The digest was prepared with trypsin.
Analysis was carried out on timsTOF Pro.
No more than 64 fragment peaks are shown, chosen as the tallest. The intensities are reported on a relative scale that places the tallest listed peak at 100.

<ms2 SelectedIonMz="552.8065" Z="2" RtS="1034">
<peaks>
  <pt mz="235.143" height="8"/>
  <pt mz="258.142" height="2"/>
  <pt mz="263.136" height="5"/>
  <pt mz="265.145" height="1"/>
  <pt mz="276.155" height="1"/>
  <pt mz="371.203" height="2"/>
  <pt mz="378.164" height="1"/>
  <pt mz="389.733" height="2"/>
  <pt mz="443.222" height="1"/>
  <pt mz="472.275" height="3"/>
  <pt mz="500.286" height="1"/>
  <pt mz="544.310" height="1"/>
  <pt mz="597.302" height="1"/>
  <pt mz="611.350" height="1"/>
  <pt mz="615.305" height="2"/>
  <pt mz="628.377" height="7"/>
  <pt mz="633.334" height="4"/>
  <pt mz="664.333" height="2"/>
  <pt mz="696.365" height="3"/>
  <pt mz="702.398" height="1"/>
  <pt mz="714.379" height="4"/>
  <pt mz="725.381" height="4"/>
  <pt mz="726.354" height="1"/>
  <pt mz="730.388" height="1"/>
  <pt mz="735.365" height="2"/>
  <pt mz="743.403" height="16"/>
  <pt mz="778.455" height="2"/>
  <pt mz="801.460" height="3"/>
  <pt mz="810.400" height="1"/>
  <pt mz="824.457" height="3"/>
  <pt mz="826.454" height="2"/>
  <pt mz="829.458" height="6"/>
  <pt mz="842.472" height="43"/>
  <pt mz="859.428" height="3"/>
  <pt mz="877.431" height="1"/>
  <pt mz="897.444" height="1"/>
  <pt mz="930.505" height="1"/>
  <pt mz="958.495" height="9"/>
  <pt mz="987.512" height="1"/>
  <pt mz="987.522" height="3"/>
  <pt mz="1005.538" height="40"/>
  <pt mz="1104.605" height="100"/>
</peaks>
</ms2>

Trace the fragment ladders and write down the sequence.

At charge 2+, a precursor m/z of 552.8065 gives a neutral mass of 1103.598 Da.

Beginning at water plus a proton (19.018), read the y ions from the C-terminus:
y2 276.155: +257.137 = a gap (could be E + K, or R + T, in either order)
y4 472.275: +196.120 = a gap (could be P + V, in either order)
y5 628.377: +156.102 = R
y6 743.403: +115.026 = D
y7 842.472: +99.069 = V
y8 1005.538: +163.066 = Y
Gap from the last y ion to MH+: 99.07 = V

Starting from a proton (1.007), the b series reads from the N-terminus:
b2 263.136: +262.129 = a gap (could be V + Y, in either order)
b? 633.334: +370.198 = a gap, not read here
b? 730.388: +97.054 = P
b? 829.458: +99.070 = V
b? 958.495: +129.037 = E
MH+ minus water minus the last b ion: 128.10 = K

Peptide match VYVDRPVEK; calc. mass 1103.598 Da.

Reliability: 99%
Interpreted peaks: 1104.605 prec, 842.472 y7, 1005.538 y8, 743.403 y6, 958.495 b8, 235.143 a2, 628.377 y5, 829.458 b7, 263.136 b2, 633.334 b5, 824.457 y7-H2O, 801.460 a7, 472.275 y4, 987.522 y8-H2O, 258.142 y2-H2O, 371.203 internal-VDR, 611.350 y5-NH3, 730.388 b6, 930.505 a8, 702.398 a6, 276.155 y2, 378.164 internal-YVD